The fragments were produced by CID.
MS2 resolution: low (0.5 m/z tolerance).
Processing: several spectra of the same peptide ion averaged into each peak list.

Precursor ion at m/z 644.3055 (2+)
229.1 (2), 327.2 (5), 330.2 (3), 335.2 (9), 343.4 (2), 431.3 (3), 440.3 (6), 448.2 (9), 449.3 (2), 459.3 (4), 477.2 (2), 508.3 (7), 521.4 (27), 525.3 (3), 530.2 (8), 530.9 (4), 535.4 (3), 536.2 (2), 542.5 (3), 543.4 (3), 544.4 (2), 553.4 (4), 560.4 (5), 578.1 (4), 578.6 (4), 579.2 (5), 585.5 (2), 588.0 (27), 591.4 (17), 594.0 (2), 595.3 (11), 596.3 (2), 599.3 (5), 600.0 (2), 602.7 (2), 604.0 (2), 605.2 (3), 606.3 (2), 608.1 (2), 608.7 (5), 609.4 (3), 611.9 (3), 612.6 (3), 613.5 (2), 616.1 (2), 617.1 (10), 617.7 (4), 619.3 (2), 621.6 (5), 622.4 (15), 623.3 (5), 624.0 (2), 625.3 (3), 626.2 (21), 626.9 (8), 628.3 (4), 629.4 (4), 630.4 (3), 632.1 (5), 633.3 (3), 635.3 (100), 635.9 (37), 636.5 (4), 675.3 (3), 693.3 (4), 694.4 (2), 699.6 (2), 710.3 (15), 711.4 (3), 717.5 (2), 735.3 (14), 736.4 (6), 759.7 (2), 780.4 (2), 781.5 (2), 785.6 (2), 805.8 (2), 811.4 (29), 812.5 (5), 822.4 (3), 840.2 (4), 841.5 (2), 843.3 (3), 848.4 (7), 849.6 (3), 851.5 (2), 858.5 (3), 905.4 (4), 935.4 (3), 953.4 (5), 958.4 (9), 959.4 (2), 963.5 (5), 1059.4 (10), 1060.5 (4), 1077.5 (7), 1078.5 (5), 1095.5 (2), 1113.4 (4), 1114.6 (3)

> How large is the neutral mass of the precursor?
Evaluating 2 × (m/z − 1.00728) gives 1286.596 Da.

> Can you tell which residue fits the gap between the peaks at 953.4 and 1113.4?
Difference 160.0, in line with cysteine (C) with carbamidomethylation (residue mass 160.0).

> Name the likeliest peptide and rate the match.
  LDTFTDFIC[+57.0215]R (prob. 0.99)

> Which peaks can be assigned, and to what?
  229.1 b2+
  330.2 b3+
  335.2 y2+
  448.2 y3+
  477.2 b4+
  521.4 y8-H2O++
  588.0 y9++
  595.3 y4+
  596.3 y4+ 13C
  635.3 p-H2O++
  675.3 b6-H2O+
  710.3 y5+
  711.4 y5+ 13C
  811.4 y6+
  812.5 y6+ 13C
  822.4 b7-H2O+
  935.4 b8-H2O+
  953.4 b8+
  958.4 y7+
  959.4 y7+ 13C
  1059.4 y8+
  1060.5 y8+ 13C
  1095.5 b9-H2O+
  1113.4 b9+
  1114.6 b9+ 13C